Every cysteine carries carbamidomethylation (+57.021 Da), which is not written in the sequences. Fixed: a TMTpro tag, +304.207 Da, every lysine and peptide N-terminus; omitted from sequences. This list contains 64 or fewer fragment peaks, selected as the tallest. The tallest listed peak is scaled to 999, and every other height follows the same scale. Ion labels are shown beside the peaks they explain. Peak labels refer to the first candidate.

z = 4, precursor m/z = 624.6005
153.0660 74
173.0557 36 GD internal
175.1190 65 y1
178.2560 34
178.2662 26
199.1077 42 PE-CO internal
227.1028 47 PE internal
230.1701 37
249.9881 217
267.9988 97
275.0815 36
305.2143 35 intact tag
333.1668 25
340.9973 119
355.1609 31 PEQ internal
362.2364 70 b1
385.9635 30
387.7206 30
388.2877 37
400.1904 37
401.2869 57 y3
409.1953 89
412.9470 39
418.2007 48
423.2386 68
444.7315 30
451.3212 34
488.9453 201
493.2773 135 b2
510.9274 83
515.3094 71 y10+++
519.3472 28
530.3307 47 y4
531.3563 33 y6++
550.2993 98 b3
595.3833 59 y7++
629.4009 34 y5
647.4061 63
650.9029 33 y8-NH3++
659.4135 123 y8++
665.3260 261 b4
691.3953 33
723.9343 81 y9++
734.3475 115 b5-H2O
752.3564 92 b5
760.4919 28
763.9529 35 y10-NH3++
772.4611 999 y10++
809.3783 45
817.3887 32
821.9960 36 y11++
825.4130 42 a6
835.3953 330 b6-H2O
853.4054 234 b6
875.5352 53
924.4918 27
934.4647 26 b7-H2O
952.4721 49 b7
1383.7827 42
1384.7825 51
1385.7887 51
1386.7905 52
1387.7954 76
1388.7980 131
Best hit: GMGDSTVPEQQKVELLR
Certainty: very strong, 99%
Mods: only the fixed ones
Calculated mass: 2494.3711 Da
Intensity explained: 61%
Cleavages seen: 15 of 16
Taxon: Mus musculus

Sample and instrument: organism=Mus musculus. The sample: material: heart. Digestion protease: trypsin. Run on Orbitrap Fusion Lumos, fragmented with HCD.